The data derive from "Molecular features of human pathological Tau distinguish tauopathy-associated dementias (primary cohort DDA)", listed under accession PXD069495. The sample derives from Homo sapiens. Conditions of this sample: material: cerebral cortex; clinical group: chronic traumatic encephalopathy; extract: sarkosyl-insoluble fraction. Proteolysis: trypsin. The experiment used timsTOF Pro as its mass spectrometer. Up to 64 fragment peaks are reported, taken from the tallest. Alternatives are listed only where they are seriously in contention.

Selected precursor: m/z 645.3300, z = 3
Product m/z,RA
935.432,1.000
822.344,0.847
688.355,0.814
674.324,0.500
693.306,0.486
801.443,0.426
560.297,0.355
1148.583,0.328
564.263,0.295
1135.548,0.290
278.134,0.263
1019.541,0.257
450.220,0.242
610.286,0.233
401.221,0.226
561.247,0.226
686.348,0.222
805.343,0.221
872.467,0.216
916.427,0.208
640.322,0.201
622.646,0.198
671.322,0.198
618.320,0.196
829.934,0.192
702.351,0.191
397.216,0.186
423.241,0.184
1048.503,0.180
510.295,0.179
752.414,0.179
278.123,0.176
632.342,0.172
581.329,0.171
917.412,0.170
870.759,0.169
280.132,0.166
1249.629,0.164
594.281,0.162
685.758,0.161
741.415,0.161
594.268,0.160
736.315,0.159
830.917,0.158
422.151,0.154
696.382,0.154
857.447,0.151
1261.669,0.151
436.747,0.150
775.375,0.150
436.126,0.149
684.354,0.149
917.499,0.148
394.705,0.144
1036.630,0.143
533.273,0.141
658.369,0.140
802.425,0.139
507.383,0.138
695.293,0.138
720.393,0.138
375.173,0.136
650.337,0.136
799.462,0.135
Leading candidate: AIVDC[Propionamide]IISIIEENSESK
Match confidence: 99%
Runners-up: none in contention
Chemical formula: C82H140N20O31S | Intensity explained: 24% | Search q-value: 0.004 | Neutral mass: 1932.968 Da | Order taken from the database: A1-I6, S8-I9, S14-K17
Interpreted peaks:
401.221: internal C[Propionamide]II
450.220: y(4)
564.263: y(5)
686.348: b(6)
693.306: y(6)
822.344: y(7)
935.432: y(8)
1135.548: y(10)